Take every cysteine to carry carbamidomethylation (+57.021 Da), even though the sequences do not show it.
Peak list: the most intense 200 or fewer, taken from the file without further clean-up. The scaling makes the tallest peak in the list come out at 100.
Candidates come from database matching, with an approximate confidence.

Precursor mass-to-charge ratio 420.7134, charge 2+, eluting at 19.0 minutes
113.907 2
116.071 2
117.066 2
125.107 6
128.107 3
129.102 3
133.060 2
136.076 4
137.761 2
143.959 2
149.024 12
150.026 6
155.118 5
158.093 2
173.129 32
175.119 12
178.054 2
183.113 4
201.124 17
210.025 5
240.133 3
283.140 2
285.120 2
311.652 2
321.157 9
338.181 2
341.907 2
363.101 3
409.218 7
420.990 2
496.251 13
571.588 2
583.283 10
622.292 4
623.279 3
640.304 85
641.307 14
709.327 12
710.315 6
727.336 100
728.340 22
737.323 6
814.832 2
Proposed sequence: ISGSSYAR
Certainty: 98%
Modifications: none
Formula: C35H57N11O13
Mass error: -1.8 ppm
Explained intensity: 81%
Bond coverage: 6 of 7
Order not fixed by the main ion series: Y6-A7
Fragment matches: 136.076 (immonium Y) | 158.093 (y1-NH3) | 173.129 (a2) | 175.119 (y1) | 183.113 (b2-H2O) | 201.124 (b2) | 240.133 (b3-H2O) | 283.140 (y5-H2O++) | 311.652 (y6-H2O++) | 409.218 (y3) | 496.251 (y4) | 583.283 (y5) | 622.292 (y6-H2O) | 623.279 (y6-NH3) | 640.304 (y6) | 641.307 (y6 M+1) | 709.327 (y7-H2O) | 710.315 (y7-NH3) | 727.336 (y7) | 728.340 (y7 M+1)

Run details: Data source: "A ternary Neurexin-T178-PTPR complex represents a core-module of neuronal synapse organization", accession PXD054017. Species listed for the study: Mus musculus and Rattus norvegicus. Recorded for this sample: genotype: T178B knockdown (shRNA); treatment: affinity purification with anti-PTPRS; method: Q Exactive HF-X, HCD top25. Proteolysis: trypsin.